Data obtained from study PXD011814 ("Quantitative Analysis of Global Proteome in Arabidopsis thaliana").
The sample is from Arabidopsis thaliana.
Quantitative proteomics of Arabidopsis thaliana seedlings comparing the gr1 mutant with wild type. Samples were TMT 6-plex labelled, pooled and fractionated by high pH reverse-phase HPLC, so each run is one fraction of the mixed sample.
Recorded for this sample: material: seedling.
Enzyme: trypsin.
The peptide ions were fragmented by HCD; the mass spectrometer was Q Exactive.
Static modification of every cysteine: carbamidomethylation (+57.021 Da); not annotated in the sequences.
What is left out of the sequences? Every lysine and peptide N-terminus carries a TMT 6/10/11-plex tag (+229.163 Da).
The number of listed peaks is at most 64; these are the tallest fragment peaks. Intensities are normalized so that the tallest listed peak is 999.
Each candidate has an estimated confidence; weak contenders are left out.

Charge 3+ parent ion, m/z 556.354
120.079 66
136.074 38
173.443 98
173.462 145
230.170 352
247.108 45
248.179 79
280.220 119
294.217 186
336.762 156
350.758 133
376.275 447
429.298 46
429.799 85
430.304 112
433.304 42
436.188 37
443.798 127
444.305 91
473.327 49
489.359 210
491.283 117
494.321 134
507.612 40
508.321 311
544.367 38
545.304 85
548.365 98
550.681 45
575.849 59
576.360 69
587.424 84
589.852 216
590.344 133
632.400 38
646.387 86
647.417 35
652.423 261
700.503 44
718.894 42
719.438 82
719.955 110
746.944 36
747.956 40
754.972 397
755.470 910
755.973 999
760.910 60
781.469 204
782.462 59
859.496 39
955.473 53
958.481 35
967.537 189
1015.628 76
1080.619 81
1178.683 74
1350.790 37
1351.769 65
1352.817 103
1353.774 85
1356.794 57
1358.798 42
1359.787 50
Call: KIWEYIK 99%
Modified residues: only the fixed ones
Molecular formula: C73[13C]12H134N13[15N]3O17
Theoretical neutral mass: 1666.0426 Da
Share of listed intensity explained: 37%
Backbone bonds with an ion: 6 of 6
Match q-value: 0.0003
From protein: (thale cress) hypothetical protein (At2g35605, A0A178VYP2)
Position in protein: 57-63
Residues whose order the peaks leave open: none
Fragment ions: 376.275 -> y1, 230.170 -> whole tag, 508.321 -> b4 2+, 652.423 -> y3, 589.852 -> b5 2+, 489.359 -> y2, 781.469 -> y4, 967.537 -> y5, 294.217 -> b1 2+, 350.758 -> b2 2+, 443.798 -> b3 2+, 646.387 -> b6 2+, 587.424 -> b1, 1080.619 -> y6, 1015.628 -> b4, 1178.683 -> b5, 550.681 -> precursor-NH3 3+, 700.503 -> b2, 136.074 -> imm(Y)